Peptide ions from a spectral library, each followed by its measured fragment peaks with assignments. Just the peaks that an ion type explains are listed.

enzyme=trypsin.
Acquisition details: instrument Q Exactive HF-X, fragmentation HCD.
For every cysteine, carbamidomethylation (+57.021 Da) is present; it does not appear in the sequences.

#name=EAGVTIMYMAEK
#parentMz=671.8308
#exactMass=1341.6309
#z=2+
mz	relative abundance	label
129.104	100.0	y1-H2O
130.088	10.6	y1-NH3
136.078	30.4	immonium Y
147.115	25.8	y1
173.095	18.4	a2
183.079	17.1	b2-H2O
201.091	10.0	b2
240.101	18.3	b3-H2O
258.112	27.6	b3
258.148	19.5	y2-H2O
276.159	16.7	y2
329.186	11.5	y3-H2O
339.171	34.7	b4-H2O
347.197	12.3	y3
440.219	13.9	b5-H2O
478.240	11.6	y4
641.305	14.9	y5
772.347	31.9	y6
885.435	18.5	y7
986.483	43.9	y8
END
Match confidence: confident

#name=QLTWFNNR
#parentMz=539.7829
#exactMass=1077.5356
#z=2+
mz	relative abundance	label
101.073	9.6	a1
120.083	42.3	immonium F
159.094	100.0	immonium W
175.121	8.5	y1
214.158	21.9	a2
224.142	11.0	b2-H2O
242.153	6.8	b2
403.211	15.4	y3
530.776	23.3	precursor-H2O(2+)
550.280	42.3	y4
736.363	20.6	y5
837.418	52.3	y6
END
Match confidence: confident

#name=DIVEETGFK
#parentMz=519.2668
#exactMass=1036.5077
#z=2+
mz	relative abundance	label
102.057	1.5	immonium E
120.083	18.1	immonium F
129.104	7.3	y1-H2O
130.088	2.1	y1-NH3
147.115	4.7	y1
201.126	100.0	a2
229.122	26.5	b2
294.185	3.4	y2
328.195	1.5	b3
351.208	6.4	y3
405.212	2.1	y7(2+)
452.257	10.6	y4
563.290	2.5	y5-H2O
581.301	11.2	y5
692.334	3.7	y6-H2O
710.345	21.8	y6
791.406	2.2	y7-H2O
809.415	43.3	y7
END
Match confidence: confident

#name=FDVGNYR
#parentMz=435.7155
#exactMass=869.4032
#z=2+
mz	relative abundance	label
120.083	100.0	immonium F
136.078	78.1	immonium Y
175.121	21.3	y1
263.107	10.8	b2
509.254	19.9	y4
608.324	36.9	y5
723.352	14.9	y6
END
Match confidence: probable

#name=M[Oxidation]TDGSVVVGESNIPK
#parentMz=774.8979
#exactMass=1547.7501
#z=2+
mz	relative abundance	label
129.104	22.2	y1-H2O
147.115	18.4	y1
221.098	23.7	a2
226.159	11.9	y2-H2O
244.169	100.0	y2
249.094	60.3	b2
364.123	17.6	b3
421.147	16.4	b4
490.167	23.8	b5-H2O
508.176	13.7	b5
558.335	21.3	y5
589.235	24.6	b6-H2O
607.249	10.6	b6
688.302	17.1	b7-H2O
706.314	12.4	b7
726.384	10.0	y7-H2O
744.399	89.9	y7
765.885	14.2	precursor-H2O(2+)
787.377	11.0	b8-H2O
843.468	83.2	y8
942.539	77.3	y9
1041.612	29.7	y10
1128.643	12.3	y11
1185.667	23.4	y12
1300.694	24.5	y13
END
Match confidence: confident

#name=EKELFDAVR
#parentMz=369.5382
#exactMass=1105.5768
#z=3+
mz	relative abundance	label
102.057	4.1	a1
120.083	100.0	immonium F
158.095	7.6	y1-NH3
175.122	31.5	y1
240.138	13.4	b2-H2O
257.164	3.6	y2-NH3
258.148	14.4	b2
274.191	12.6	y2
345.230	31.7	y3
442.248	5.1	y4-H2O
460.258	45.0	y4
482.268	16.2	b4-H2O
607.324	3.7	y5
END
Match confidence: confident